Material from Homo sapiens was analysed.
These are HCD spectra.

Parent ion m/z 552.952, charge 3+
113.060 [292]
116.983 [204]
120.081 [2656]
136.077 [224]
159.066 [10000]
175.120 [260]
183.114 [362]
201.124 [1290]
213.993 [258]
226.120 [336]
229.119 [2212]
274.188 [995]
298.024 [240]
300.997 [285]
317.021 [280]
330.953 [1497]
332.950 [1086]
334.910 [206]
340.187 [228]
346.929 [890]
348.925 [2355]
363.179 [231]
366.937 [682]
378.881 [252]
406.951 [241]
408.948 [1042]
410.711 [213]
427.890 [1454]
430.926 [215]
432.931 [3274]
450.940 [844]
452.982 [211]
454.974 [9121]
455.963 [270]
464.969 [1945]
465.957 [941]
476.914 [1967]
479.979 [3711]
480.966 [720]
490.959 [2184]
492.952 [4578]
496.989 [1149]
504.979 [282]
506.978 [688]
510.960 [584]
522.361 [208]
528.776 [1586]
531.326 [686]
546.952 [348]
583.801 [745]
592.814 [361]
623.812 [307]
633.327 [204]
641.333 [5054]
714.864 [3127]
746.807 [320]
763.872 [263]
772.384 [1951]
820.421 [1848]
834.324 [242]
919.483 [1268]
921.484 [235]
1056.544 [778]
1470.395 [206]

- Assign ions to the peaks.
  {"y11++": 641.33, "y12++": 714.86, "immonium F": 120.08, "b2": 229.12, "y12+++": 476.91, "y13++": 772.38, "y7": 820.42, "y9++": 528.78, "y11+++": 427.89, "a2": 201.12, "y8": 919.48, "y2": 274.19, "y9": 1056.54, "y10-H2O++": 583.80, "y4": 531.33, "y10++": 592.81, "p-H2O+++": 546.95, "y13-NH3++": 763.87, "y1": 175.12, "internal-PQH": 363.18, "y7++": 410.71}

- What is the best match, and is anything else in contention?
  LDFPQHVSSDKEVR
Confidence in the match: very high, 99%